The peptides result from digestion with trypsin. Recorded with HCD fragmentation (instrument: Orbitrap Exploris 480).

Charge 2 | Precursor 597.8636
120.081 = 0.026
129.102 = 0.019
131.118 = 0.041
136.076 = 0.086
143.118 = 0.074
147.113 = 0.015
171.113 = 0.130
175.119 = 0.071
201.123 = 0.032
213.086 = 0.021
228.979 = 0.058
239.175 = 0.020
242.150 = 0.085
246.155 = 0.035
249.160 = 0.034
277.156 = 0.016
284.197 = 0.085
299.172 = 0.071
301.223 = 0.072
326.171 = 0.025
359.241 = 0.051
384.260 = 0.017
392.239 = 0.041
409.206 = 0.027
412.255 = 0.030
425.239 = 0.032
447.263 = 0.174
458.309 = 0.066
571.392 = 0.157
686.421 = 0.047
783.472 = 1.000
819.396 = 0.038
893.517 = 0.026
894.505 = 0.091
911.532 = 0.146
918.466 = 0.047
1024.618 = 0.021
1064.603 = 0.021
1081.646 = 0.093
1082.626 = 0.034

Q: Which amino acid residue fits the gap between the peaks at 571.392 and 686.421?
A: They sit 115.029 apart, and that matches aspartate (D) (residue mass 115.027).

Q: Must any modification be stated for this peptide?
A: No, there is none to report.

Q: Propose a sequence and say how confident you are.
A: IGIQPDIVIAR (very high, 99%)

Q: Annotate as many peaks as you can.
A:
  143.118 a2
  171.113 b2
  175.119 y1
  213.086 internal-PD
  242.150 internal-IQ
  246.155 y2
  284.197 b3
  299.172 internal-GIQ
  326.171 internal-PDI
  359.241 y3
  384.260 a4
  392.239 y7++
  412.255 b4
  425.239 internal-PDIV
  447.263 y8-H2O++
  458.309 y4
  571.392 y5
  686.421 y6
  783.472 y7
  893.517 y8-H2O
  894.505 y8-NH3
  911.532 y8
  1024.618 y9
  1064.603 y10-NH3
  1081.646 y10

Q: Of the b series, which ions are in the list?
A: b2, b3 and b4.

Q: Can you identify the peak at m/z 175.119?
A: m/z 175.119: y1, the last residue (R), charge 1+.

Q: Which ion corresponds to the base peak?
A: m/z: 783.472 | Ion: y7 | Description: the last 7 residues (PDIVIAR), charge 1+

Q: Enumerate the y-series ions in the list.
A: y1, y2, y3, y4, y5, y6, y7, y8, y9 and y10.